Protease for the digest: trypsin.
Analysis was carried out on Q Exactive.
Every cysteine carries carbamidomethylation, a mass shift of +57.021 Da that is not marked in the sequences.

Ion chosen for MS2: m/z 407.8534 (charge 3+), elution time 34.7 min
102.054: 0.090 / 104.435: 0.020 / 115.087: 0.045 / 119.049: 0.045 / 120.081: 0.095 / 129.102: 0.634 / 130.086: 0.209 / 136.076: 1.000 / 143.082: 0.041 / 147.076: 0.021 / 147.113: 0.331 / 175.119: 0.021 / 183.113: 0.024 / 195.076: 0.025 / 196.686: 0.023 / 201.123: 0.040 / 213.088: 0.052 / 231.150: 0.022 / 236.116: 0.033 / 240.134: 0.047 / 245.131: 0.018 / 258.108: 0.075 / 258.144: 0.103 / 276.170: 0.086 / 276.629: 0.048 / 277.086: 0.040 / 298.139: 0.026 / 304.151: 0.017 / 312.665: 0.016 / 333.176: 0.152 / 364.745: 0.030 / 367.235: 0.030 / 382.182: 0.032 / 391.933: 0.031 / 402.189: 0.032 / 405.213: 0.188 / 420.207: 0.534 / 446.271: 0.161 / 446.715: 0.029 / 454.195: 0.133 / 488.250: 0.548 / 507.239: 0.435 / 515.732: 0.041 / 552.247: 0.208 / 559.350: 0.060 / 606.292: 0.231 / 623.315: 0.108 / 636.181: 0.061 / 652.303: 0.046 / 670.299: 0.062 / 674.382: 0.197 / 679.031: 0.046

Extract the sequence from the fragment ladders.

Precursor neutral mass is 1220.538 Da (m/z 407.8534, charge state 3+).

Beginning at water plus a proton (19.018), read the y ions from the C-terminus:
y1 147.113: +128.095 = K
y(n) 333.176: +186.063 = a gap that may be W, or A + D, or E + G (this step gives no order)
y(n) 420.207: +87.031 = S
y(n) 507.239: +87.032 = S
y(n) 670.299: +163.060 = Y
Delta (MH+ - last y): 551.25 = residues left unassigned

b series from the N-terminal end, starting value H+ (1.007):
b2 276.170: +275.163 = a gap that may be F + K (this step gives no order)
b3 405.213: +129.043 = E
b4 552.247: +147.034 = M(+15.99)

These singly charged ions give only part of the sequence: <275.163>EM(+15.99)YSS<186.063>K.

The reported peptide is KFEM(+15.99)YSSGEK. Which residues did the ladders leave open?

275.163 Da is KF, whose residues add up to 275.163.
186.063 Da is GE, whose residues add up to 186.064.
The peptide's calculated mass is 1220.538 Da.

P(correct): 99%
Peaks accounted for:
ion	m/z
E immonium	102.054
F immonium	120.081
y1-H2O	129.102
y1-NH3	130.086
Y immonium	136.076
y1	147.113
y2-H2O	258.144
b2	276.170
b4++	276.629
int(EM(+15.99))	277.086
y3	333.176
b3	405.213
y4	420.207
b4-CH4SO	488.250
y5	507.239
b4	552.247
y6-H2O	652.303
y6	670.299